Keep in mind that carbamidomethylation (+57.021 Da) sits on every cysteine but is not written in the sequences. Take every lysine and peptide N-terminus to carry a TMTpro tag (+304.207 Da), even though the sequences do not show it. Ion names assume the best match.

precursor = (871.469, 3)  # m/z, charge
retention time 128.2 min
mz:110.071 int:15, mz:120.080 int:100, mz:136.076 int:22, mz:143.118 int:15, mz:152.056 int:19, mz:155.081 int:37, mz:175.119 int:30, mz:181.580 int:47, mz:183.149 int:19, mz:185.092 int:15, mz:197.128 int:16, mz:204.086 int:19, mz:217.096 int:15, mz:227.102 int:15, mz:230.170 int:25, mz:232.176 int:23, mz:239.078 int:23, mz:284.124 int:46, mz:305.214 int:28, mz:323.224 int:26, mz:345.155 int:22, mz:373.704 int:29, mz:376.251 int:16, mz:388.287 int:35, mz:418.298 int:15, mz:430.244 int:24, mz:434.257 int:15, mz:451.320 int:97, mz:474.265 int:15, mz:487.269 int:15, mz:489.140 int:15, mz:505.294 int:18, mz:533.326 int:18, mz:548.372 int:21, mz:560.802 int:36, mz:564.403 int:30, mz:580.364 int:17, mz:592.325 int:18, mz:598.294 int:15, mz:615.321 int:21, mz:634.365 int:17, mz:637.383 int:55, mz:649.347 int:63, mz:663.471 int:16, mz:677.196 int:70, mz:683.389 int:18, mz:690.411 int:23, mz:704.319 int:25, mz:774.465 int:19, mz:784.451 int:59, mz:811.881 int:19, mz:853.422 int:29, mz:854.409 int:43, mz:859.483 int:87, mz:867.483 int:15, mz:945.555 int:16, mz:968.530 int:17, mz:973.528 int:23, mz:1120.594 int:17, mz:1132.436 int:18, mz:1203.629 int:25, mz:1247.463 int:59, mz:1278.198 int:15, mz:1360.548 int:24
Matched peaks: 451.320 [y(1)]; 580.364 [y(2)]; 637.383 [y(3)]; 784.451 [y(4)]; 434.257 [b(1)]; 505.294 [b(2)]; 592.325 [b(3)]; 649.347 [b(4)]; 859.483 [b(6)]; 973.528 [b(7)]; 1120.594 [b(8)]; 867.483 [y(5)-CH4SO]; 968.530 [y(6)-CH4SO]; 1203.629 [b(9)-H2O]; 120.080 [F immonium]; 305.214 [tag ion]
Top hit: EASGPINFTVFLTM(ox)FGEK (very strong, 99%)
Mods: oxidation on M14 | Chemical formula: C108[13C]14H188N22[15N]4O34S | Share of listed intensity explained: 36% | Bonds covered: 11 of 17 | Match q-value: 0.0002 | Neutral mass: 2611.385 Da | Order taken from the database: P5-I6, T9-M14

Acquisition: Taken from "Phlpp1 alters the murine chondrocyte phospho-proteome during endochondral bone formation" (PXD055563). Source species: Mus musculus. Sample conditions: material: chondrocytes; extract: phosphopeptide enriched (Fe-NTA); fraction: 11. Proteins were subjected to digestion with trypsin. The spectra were recorded on Orbitrap Fusion Lumos.